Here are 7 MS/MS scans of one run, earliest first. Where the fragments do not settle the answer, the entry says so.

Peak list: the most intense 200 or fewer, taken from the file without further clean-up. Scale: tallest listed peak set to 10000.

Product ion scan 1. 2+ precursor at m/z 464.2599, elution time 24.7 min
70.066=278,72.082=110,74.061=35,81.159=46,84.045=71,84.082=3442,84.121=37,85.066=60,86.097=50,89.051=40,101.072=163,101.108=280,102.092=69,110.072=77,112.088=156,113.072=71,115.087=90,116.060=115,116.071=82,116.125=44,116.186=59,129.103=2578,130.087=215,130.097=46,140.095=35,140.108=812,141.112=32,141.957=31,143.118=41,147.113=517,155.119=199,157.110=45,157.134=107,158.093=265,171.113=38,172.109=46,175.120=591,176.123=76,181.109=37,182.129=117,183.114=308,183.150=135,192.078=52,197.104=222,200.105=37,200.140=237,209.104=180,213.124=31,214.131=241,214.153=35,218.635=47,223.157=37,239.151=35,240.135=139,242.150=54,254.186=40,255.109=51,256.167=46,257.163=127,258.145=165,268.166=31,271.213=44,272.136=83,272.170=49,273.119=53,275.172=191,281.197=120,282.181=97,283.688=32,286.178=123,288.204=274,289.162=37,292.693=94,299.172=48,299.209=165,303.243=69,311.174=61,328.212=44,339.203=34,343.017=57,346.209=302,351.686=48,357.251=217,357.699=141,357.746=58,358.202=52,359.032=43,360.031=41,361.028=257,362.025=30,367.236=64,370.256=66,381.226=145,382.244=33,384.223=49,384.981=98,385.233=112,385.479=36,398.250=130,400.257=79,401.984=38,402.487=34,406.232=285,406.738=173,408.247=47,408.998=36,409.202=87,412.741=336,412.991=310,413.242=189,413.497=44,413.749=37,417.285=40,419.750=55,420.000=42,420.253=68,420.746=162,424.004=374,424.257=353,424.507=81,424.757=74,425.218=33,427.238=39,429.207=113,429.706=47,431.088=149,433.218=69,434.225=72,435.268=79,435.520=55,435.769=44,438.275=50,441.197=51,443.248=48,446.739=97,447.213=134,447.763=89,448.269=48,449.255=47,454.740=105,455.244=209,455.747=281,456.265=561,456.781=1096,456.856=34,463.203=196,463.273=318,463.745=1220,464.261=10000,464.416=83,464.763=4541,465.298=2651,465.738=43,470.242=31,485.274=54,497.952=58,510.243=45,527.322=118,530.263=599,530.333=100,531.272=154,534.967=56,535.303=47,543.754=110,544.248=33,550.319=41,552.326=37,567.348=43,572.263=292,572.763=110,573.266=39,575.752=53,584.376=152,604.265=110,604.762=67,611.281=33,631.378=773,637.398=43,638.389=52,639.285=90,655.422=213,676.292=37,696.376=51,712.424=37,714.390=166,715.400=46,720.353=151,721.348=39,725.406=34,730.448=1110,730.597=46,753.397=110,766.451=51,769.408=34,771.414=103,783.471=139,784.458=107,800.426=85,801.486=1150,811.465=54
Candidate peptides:
1) GRK[+56.0262]PGSGGR, probability 40%
2) another sequence or form, probability 60%
Peak labels: 175.120 [y1] | 289.162 [y3] | 433.218 [y5] | 530.263 [y6] | 714.390 [y7] | 357.699 [y7^2] | 214.131 [b2] | 398.250 [b3] | 552.326 [b5] | 696.376 [b7] | 753.397 [b8] | 157.110 [y1-H2O] | 158.093 [y1-NH3] | 272.136 [y3-NH3] | 427.238 [y8-NH3^2] | 197.104 [b2-NH3] | 381.226 [b3-NH3] | 239.151 [b4-H2O^2] | 535.303 [b5-NH3] | 311.174 [b6-H2O^2] | 370.256 [a3] | 725.406 [a8] | 455.747 [parent-NH3^2] | 464.261 [parent^2] | 70.066 [imm. P] | 112.088 [imm. R-NH3] | 176.123 [y1+i] | 358.202 [y7^2+i] | 464.763 [parent^2+i] | 715.400 [y7+i]

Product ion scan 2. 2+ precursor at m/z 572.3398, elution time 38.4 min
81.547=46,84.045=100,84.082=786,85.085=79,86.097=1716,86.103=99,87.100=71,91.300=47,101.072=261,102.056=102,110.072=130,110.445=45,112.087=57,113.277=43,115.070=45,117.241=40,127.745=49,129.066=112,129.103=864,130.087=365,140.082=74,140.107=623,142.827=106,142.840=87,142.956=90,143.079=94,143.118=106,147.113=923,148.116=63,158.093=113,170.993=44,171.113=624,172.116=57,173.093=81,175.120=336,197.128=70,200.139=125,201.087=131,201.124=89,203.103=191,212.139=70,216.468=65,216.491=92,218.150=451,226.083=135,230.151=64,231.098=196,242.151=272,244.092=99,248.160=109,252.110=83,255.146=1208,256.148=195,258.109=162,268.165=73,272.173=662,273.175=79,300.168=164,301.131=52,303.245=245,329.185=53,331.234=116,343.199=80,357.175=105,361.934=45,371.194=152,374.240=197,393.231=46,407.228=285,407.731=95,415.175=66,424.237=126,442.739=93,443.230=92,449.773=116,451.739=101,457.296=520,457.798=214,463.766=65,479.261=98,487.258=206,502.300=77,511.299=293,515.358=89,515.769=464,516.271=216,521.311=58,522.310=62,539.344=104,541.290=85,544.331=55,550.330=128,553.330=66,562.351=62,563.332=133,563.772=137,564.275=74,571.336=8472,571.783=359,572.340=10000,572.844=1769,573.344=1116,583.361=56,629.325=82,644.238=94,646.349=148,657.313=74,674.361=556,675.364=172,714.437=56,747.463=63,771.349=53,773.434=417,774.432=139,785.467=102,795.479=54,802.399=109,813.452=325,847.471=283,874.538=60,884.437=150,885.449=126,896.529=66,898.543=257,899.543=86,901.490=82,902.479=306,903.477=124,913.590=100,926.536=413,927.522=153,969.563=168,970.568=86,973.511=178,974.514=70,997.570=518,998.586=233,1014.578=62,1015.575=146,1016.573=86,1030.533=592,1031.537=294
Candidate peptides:
1) TEIREK[+56.0262]LAK, probability 90%
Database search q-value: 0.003; Source protein: Small ribosomal subunit protein eS24 (RPS24, P62847); Position in protein: 38-46; Order not fixed by the main ion series: T1-E2, I3-E5
Peak labels: 147.113 [y1] | 218.150 [y2] | 331.234 [y3] | 515.358 [y4] | 913.590 [y7] | 457.296 [y7^2] | 231.098 [b2] | 629.325 [b5] | 813.452 [b6] | 407.228 [b6^2] | 926.536 [b7] | 463.766 [b7^2] | 997.570 [b8] | 129.103 [y1-H2O] | 130.087 [y1-NH3] | 200.139 [y2-H2O] | 201.124 [y2-NH3] | 203.103 [a2] | 898.543 [a7] | 563.332 [parent-H2O^2] | 572.340 [parent^2] | 583.361 [internal IREK[+56.0262]] | 84.045 [imm. E-H2O] | 84.082 [imm. K-NH3] | 86.097 [imm. L/I] | 102.056 [imm. E] | 112.087 [imm. R-NH3] | 85.085 [imm. K-NH3+i] | 87.100 [imm. L/I+i] | 148.116 [y1+i] | 407.731 [b6^2+i] | 457.798 [y7^2+i] | 572.844 [parent^2+i] | 573.344 [parent^2+2i] | 899.543 [a7+i]

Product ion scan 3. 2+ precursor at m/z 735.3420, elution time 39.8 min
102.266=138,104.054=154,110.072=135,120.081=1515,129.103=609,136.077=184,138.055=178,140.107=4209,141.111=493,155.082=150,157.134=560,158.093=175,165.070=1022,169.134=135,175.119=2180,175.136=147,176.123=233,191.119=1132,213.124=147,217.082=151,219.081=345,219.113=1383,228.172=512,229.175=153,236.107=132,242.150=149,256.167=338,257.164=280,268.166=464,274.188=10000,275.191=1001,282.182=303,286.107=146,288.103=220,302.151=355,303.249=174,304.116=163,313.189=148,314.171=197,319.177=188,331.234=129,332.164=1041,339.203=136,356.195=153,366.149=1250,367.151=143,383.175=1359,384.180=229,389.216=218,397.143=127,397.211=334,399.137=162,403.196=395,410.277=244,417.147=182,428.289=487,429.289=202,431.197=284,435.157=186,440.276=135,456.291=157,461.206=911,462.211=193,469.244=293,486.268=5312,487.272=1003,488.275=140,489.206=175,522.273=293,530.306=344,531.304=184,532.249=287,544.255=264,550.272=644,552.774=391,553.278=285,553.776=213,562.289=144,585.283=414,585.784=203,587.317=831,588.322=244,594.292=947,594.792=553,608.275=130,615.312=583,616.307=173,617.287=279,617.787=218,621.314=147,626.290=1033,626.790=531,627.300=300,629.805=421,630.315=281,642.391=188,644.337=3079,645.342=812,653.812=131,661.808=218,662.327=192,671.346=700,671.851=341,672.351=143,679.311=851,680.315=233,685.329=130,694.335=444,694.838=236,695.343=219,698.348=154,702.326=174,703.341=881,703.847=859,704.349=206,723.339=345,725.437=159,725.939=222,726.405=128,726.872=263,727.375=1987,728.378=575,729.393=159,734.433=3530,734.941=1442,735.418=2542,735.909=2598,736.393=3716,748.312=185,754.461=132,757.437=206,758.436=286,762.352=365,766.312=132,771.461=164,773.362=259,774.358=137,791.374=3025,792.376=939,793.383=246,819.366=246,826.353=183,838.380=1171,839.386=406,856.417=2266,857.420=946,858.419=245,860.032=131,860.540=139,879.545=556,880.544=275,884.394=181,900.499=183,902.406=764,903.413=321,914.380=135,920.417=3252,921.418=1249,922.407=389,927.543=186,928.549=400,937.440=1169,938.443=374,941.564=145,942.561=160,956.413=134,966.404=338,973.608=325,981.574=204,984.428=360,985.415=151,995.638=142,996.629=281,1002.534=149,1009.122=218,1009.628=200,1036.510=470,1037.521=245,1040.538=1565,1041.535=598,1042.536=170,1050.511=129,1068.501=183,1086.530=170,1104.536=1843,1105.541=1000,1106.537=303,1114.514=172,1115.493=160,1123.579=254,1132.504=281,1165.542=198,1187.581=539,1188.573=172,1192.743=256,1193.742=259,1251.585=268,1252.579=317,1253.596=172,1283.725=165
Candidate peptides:
1) FAMK[+72.0211]EM[+15.9949]GTPDVR, probability 75%
2) another sequence or form, probability 25%
Peak labels: 175.119 [y1] | 274.188 [y2] | 389.216 [y3] | 486.268 [y4] | 587.317 [y5] | 644.337 [y6] | 791.374 [y7] | 920.417 [y8] | 1251.585 [y10] | 626.290 [y10^2] | 661.808 [y11^2] | 219.113 [b2] | 550.272 [b4] | 679.311 [b5] | 826.353 [b6] | 984.428 [b8] | 158.093 [y1-NH3] | 257.164 [y2-NH3] | 469.244 [y4-NH3] | 727.375 [y7-CH4SO] | 773.362 [y7-H2O] | 856.417 [y8-CH4SO] | 902.406 [y8-H2O] | 1187.581 [y10-CH4SO] | 594.292 [y10-CH4SO^2] | 617.287 [y10-H2O^2] | 762.352 [b6-CH4SO] | 966.404 [b8-H2O] | 1132.504 [b10-CH4SO] | 191.119 [a2] | 522.273 [a4] | 703.341 [parent-CH4SO^2] | 332.164 [internal MK[+72.0211]] | 435.157 [internal EM[+15.9949]GT] | 461.206 [internal MK[+72.0211]E] | 532.249 [internal AMK[+72.0211]E] | 104.054 [imm. M] | 120.081 [imm. F] | 176.123 [y1+i] | 275.191 [y2+i] | 462.211 [internal MK[+72.0211]E+i] | 487.272 [y4+i] | 488.275 [y4+2i] | 588.322 [y5+i] | 594.792 [y10-CH4SO^2+i] | 617.787 [y10-H2O^2+i] | 626.790 [y10^2+i] | 645.342 [y6+i] | 680.315 [b5+i] | 703.847 [parent-CH4SO^2+i] | 704.349 [parent-CH4SO^2+2i] | 728.378 [y7-CH4SO+i] | 774.358 [y7-H2O+i] | 792.376 [y7+i] | 793.383 [y7+2i] | 857.420 [y8-CH4SO+i] | 858.419 [y8-CH4SO+2i] | 903.413 [y8-H2O+i] | 921.418 [y8+i] | 1252.579 [y10+i]

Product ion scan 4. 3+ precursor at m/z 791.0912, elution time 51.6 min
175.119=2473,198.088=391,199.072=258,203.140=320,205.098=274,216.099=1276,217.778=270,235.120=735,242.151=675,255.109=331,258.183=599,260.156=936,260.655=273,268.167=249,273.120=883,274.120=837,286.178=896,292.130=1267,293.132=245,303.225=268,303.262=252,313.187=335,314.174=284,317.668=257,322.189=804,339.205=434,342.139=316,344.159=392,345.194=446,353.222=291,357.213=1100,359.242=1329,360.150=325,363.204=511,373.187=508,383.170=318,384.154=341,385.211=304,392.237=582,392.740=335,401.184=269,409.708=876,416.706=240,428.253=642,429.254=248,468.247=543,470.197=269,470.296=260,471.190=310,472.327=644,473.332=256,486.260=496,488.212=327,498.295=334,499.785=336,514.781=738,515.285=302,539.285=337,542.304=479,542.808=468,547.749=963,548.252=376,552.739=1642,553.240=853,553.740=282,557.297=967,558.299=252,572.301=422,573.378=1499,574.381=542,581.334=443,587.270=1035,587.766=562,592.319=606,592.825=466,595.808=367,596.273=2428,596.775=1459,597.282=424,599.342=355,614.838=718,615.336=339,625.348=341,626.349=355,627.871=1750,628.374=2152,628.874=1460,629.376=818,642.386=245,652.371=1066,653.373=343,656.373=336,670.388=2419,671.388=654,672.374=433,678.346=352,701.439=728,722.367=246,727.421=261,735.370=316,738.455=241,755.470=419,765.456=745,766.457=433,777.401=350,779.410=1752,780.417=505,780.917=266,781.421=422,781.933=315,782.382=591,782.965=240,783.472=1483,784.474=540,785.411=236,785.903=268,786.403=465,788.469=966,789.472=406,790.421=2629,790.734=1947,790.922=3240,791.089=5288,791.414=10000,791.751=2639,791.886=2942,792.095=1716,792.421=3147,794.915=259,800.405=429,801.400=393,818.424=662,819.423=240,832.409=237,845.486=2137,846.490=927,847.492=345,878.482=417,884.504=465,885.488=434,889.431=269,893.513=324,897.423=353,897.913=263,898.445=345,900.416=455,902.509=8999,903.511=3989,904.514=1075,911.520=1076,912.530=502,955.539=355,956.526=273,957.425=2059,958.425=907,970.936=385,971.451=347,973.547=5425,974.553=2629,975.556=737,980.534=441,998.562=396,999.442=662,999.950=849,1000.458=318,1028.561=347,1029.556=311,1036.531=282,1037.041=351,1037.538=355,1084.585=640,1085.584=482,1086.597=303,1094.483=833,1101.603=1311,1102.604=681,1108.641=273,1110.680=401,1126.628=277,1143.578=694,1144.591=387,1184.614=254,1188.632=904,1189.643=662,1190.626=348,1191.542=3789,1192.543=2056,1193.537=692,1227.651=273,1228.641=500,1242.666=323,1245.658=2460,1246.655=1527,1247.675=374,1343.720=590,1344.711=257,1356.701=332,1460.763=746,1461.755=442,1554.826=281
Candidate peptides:
1) [+56.0262]-KTAAELLQSQGSQAGGSQTLK[+56.0262]R, probability 45%
2) K[+56.0262]TAAELLQSQGSQAGGSQTLK[+56.0262]R, probability 45%
Source protein: Septin-6 (SEPTIN6, Q14141); Position in protein: 400-421
Peak labels under the best match: 175.119 [y1] | 359.242 [y2] | 472.327 [y3] | 573.378 [y4] | 701.439 [y5] | 788.469 [y6] | 845.486 [y7] | 902.509 [y8] | 973.547 [y9] | 1101.603 [y10] | 1188.632 [y11] | 1245.658 [y12] | 1460.763 [y14] | 794.915 [y15^2] | 286.178 [b2] | 357.213 [b3] | 428.253 [b4] | 557.297 [b5] | 670.388 [b6] | 783.472 [b7] | 392.237 [b7^2] | 911.520 [b8] | 998.562 [b9] | 499.785 [b9^2] | 1126.628 [b10] | 592.319 [b11^2] | 884.504 [y8-H2O] | 885.488 [y8-NH3] | 955.539 [y9-H2O] | 956.526 [y9-NH3] | 1084.585 [y10-NH3] | 542.304 [y10-H2O^2] | 1227.651 [y12-H2O] | 1228.641 [y12-NH3] | 1356.701 [y13-NH3] | 678.346 [y13-H2O^2] | 722.367 [y14-NH3^2] | 785.903 [y15-H2O^2] | 786.403 [y15-NH3^2] | 268.167 [b2-H2O] | 339.205 [b3-H2O] | 539.285 [b5-H2O] | 652.371 [b6-H2O] | 765.456 [b7-H2O] | 893.513 [b8-H2O] | 980.534 [b9-H2O] | 258.183 [a2] | 642.386 [a6] | 755.470 [a7] | 785.411 [parent-NH3^3] | 198.088 [internal QS-H2O] | 216.099 [internal QS] | 242.151 [internal LQ] | 255.109 [internal SQG-H2O] | 273.120 [internal SQG] | 314.174 [internal AEL] | 344.159 [internal QSQ] | 385.211 [internal AAEL] | 392.740 [b7^2+i] | 429.254 [b4+i] | 473.332 [y3+i] | 542.808 [y10-H2O^2+i] | 558.299 [b5+i] | 574.381 [y4+i] | 592.825 [b11^2+i] | 653.373 [b6-H2O+i] | 671.388 [b6+i] | 766.457 [b7-H2O+i] | 784.474 [b7+i] | 789.472 [y6+i] | 846.490 [y7+i] | 847.492 [y7+2i] | 903.511 [y8+i] | 904.514 [y8+2i] | 912.530 [b8+i] | 974.553 [y9+i] | 975.556 [y9+2i] | 1085.584 [y10-NH3+i] | 1102.604 [y10+i] | 1189.643 [y11+i] | 1246.655 [y12+i] | 1461.755 [y14+i]

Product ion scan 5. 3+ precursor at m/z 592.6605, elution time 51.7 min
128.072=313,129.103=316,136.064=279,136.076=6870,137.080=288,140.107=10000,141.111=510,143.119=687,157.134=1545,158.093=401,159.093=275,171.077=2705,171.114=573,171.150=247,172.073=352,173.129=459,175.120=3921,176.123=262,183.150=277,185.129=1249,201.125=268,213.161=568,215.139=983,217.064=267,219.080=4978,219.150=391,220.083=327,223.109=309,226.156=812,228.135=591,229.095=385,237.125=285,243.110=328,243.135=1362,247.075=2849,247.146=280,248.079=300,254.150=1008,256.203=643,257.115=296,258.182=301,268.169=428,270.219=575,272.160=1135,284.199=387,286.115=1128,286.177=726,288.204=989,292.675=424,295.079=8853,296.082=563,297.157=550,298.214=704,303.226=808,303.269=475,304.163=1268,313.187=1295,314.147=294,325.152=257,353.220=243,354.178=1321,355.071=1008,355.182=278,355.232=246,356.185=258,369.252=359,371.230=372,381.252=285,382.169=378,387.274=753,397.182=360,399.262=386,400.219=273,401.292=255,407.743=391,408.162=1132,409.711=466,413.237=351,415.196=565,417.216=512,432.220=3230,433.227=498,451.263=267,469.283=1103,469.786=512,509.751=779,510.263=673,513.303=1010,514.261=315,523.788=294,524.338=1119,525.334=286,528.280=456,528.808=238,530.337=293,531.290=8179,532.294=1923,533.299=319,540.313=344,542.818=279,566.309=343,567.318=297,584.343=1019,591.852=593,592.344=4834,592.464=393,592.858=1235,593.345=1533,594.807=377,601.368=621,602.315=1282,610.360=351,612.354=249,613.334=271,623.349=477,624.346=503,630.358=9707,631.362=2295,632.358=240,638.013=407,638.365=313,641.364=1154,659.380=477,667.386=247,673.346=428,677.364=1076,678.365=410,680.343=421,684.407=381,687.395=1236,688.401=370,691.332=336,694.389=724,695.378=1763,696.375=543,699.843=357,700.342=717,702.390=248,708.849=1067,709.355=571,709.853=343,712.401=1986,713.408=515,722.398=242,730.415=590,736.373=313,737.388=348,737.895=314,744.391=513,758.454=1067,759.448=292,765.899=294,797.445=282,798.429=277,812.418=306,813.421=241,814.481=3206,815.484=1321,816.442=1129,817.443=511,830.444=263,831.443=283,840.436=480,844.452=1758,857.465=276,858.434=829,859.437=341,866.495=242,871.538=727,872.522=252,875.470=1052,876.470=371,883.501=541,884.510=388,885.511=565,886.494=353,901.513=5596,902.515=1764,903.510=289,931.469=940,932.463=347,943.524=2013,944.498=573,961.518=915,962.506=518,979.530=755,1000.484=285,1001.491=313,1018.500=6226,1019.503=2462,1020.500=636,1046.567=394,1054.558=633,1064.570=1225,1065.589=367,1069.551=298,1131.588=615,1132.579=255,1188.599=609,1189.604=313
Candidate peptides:
1) [+56.0262]-KTLNAGAYSK[+56.0262]VVQER, probability 80%
2) K[+56.0262]TLNAGAYSK[+56.0262]VVQER, probability 10%
Source protein: Palmitoyl-protein thioesterase 1 (PPT1, P50897); Position in protein: 165-179
Peak labels under the best match: 175.120 [y1] | 304.163 [y2] | 432.220 [y3] | 531.290 [y4] | 630.358 [y5] | 814.481 [y6] | 407.743 [y6^2] | 901.513 [y7] | 451.263 [y7^2] | 1064.570 [y8] | 185.129 [b1] | 286.177 [b2] | 399.262 [b3] | 513.303 [b4] | 584.343 [b5] | 292.675 [b5^2] | 641.364 [b6] | 712.401 [b7] | 875.470 [b8] | 962.506 [b9] | 623.349 [b11^2] | 158.093 [y1-NH3] | 415.196 [y3-NH3] | 514.261 [y4-NH3] | 612.354 [y5-H2O] | 613.334 [y5-NH3] | 883.501 [y7-H2O] | 1046.567 [y8-H2O] | 523.788 [y8-H2O^2] | 737.388 [y13-NH3^2] | 268.169 [b2-H2O] | 381.252 [b3-H2O] | 694.389 [b7-H2O] | 695.378 [b7-NH3] | 858.434 [b8-NH3] | 157.134 [a1] | 258.182 [a2] | 684.407 [a7] | 215.139 [internal TL] | 228.135 [internal LN] | 243.110 [internal NAG] | 254.150 [internal SK[+56.0262]-H2O] | 256.203 [internal K[+56.0262]V-CO] | 272.160 [internal SK[+56.0262]] | 284.199 [internal K[+56.0262]V] | 314.147 [internal NAGA] | 353.220 [internal SK[+56.0262]V-H2O] | 371.230 [internal SK[+56.0262]V] | 400.219 [internal TLNA] | 136.076 [imm. Y] | 137.080 [imm. Y+i] | 176.123 [y1+i] | 433.227 [y3+i] | 532.294 [y4+i] | 533.299 [y4+2i] | 631.362 [y5+i] | 696.375 [b7-NH3+i] | 713.408 [b7+i] | 737.895 [y13-NH3^2+i] | 815.484 [y6+i] | 859.437 [b8-NH3+i] | 876.470 [b8+i] | 884.510 [y7-H2O+i] | 902.515 [y7+i]

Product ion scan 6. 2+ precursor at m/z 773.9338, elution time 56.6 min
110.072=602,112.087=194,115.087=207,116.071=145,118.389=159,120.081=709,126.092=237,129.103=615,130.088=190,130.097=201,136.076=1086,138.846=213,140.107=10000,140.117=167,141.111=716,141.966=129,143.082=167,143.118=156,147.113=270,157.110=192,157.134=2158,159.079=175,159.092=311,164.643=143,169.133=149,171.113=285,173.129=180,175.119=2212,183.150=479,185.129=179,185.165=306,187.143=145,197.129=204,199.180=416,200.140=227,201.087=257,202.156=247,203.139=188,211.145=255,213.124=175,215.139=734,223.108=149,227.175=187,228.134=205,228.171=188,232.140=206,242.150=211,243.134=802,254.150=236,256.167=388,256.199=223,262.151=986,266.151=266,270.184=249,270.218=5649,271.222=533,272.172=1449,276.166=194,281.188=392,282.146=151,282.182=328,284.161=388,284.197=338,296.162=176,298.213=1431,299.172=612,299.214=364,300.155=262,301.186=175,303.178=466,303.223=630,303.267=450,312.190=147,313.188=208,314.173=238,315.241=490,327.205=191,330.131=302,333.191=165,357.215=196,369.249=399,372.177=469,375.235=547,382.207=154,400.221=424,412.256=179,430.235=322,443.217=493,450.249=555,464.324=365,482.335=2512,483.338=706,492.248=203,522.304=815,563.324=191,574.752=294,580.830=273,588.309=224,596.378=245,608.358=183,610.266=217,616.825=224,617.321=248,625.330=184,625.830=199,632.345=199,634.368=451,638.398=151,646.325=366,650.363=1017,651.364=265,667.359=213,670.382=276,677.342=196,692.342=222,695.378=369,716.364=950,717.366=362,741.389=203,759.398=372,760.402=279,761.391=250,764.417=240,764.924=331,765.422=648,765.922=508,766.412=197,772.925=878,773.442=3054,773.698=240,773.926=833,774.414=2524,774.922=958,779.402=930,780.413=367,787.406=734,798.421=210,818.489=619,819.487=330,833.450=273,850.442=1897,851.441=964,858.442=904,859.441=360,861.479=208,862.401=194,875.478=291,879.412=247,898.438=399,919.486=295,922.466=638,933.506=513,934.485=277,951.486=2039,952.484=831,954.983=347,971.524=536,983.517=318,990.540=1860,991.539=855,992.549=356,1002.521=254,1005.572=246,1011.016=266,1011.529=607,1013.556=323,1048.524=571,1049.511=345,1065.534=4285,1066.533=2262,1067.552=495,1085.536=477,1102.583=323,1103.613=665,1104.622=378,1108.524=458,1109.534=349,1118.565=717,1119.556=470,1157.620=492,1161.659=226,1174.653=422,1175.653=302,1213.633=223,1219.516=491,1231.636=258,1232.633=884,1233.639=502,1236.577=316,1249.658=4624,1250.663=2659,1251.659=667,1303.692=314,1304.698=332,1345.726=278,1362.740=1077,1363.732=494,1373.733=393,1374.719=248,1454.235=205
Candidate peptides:
1) K[+56.0262]LK[+56.0262]NTAEQFLSR, probability 90%
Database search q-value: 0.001; Source protein: DNA polymerase alpha catalytic subunit (POLA1, P09884); Position in protein: 1432-1443; Order not fixed by the main ion series: none
Peak labels: 175.119 [y1] | 262.151 [y2] | 375.235 [y3] | 522.304 [y4] | 650.363 [y5] | 779.402 [y6] | 850.442 [y7] | 951.486 [y8] | 1065.534 [y9] | 1249.658 [y10] | 625.330 [y10^2] | 1362.740 [y11] | 298.213 [b2] | 482.335 [b3] | 596.378 [b4] | 157.110 [y1-H2O] | 761.391 [y6-H2O] | 1231.636 [y10-H2O] | 1232.633 [y10-NH3] | 281.188 [b2-NH3] | 464.324 [b3-H2O] | 157.134 [a1] | 270.218 [a2] | 764.924 [parent-H2O^2] | 765.422 [parent-NH3^2] | 201.087 [internal AE] | 299.172 [internal K[+56.0262]N] | 382.207 [internal K[+56.0262]NT-H2O] | 400.221 [internal K[+56.0262]NT] | 412.256 [internal LK[+56.0262]N] | 112.087 [imm. R-NH3] | 120.081 [imm. F] | 271.222 [a2+i] | 299.214 [b2+i] | 483.338 [b3+i] | 625.830 [y10^2+i] | 651.364 [y5+i] | 765.922 [parent-NH3^2+i] | 851.441 [y7+i] | 952.484 [y8+i] | 1066.533 [y9+i] | 1233.639 [y10-NH3+i] | 1250.663 [y10+i] | 1251.659 [y10+2i] | 1363.732 [y11+i]

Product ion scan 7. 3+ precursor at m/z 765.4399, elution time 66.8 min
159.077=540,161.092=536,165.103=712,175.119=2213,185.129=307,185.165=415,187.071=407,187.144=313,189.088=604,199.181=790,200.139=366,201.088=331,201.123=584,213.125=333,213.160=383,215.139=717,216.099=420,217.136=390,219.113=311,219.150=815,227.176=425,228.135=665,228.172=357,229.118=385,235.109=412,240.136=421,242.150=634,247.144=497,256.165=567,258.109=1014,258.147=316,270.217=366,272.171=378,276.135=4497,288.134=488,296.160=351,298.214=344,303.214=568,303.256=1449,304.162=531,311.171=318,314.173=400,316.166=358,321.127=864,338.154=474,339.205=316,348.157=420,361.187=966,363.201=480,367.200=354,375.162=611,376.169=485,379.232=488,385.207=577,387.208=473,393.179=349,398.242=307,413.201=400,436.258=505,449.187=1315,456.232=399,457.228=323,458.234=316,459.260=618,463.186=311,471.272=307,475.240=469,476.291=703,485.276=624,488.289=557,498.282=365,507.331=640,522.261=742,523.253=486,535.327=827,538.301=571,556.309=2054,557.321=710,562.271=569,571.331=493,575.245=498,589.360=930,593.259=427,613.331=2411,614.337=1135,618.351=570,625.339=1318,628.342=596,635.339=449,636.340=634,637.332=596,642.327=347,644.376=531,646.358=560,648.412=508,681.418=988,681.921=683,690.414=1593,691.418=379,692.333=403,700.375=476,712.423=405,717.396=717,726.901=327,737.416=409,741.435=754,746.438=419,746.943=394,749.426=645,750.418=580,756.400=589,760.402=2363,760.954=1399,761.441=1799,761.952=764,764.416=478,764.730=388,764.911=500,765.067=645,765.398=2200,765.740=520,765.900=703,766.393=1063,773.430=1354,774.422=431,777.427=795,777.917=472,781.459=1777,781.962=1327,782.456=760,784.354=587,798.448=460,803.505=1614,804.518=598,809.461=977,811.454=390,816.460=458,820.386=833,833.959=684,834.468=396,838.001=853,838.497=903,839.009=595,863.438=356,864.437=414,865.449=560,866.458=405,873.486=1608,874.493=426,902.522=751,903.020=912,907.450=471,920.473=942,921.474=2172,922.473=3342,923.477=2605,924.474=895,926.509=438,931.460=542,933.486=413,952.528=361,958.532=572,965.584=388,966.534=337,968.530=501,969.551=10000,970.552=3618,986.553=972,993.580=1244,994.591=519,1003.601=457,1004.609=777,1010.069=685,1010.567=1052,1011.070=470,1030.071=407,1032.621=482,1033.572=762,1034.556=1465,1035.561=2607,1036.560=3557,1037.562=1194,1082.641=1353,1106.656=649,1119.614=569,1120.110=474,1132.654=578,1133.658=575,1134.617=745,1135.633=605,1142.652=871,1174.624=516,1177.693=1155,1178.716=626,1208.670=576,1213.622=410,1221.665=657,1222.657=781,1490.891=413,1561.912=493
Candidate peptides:
1) FVNLGIEPPK[+56.0262]GVLLFGPPGTGK via the M+1 peak, probability 90%
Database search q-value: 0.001; Source protein: 26S proteasome regulatory subunit 7 (PSMC2, P35998); Position in protein: 201-222; Order not fixed by the main ion series: F1-V2, L4-I6, P9-K10, V12-L13, P18-K22
Peak labels: 459.260 [y5] | 556.309 [y6] | 613.331 [y7] | 760.402 [y8] | 873.486 [y9] | 1142.652 [y12] | 712.423 [y14^2] | 760.954 [y15^2] | 247.144 [b2] | 361.187 [b3] | 644.376 [b6] | 773.430 [b7] | 1208.670 [b11] | 538.301 [y6-H2O] | 969.551 [y10-NH3] | 485.276 [y10-NH3^2] | 816.460 [y16-H2O^2] | 756.400 [b7-NH3] | 1134.617 [b10-NH3] | 219.150 [a2] | 216.099 [internal GTG] | 339.205 [internal PK[+56.0262]G] | 379.232 [internal PPK[+56.0262]] | 398.242 [internal NLGI] | 436.258 [internal PPK[+56.0262]G] | 535.327 [internal PPK[+56.0262]GV] | 648.412 [internal PPK[+56.0262]GVL] | 614.337 [y7+i] | 874.493 [y9+i] | 970.552 [y10-NH3+i]

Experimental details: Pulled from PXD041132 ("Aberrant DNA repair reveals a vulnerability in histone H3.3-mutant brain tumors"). Species sampled: Homo sapiens. Recorded for this sample: strain: U2OS; material: cells (histone gel bands from total extract). For digestion, trypsin was used. Acquisition details: instrument Q Exactive HF, fragmentation HCD.